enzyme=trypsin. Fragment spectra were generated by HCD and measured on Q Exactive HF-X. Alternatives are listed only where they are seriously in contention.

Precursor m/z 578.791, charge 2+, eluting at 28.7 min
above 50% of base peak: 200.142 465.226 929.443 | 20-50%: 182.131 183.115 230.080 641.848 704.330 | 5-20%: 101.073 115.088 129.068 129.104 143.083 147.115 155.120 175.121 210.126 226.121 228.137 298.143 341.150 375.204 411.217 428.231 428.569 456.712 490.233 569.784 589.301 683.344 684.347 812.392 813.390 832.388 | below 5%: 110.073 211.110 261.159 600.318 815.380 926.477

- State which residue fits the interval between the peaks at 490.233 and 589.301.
  Subtraction gives 99.068, which matches the residue mass of valine (V) (99.068).

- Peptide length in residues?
  Number of residues: 10.

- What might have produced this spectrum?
  QVPQDVDAER 99%

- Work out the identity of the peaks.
  175.121 [y1], 375.204 [y3], 490.233 [y4], 589.301 [y5], 704.330 [y6], 832.388 [y7], 929.443 [y8], 465.226 [y8(2+)], 228.137 [b2], 456.712 [y8-NH3(2+)], 210.126 [b2-H2O], 211.110 [b2-NH3], 101.073 [a1], 200.142 [a2], 569.784 [parent-H2O(2+)], 226.121 [PQ internal], 341.150 [PQD internal]

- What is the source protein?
  Replicative DNA helicase (dnaB, A0AB35G0Z3, Leuconostoc gelidum), residues 11 to 20 (other genes whose proteins hold it: 1).

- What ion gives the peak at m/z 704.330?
  It is y6 at m/z 704.330: the last 6 residues (DVDAER), charge 1+.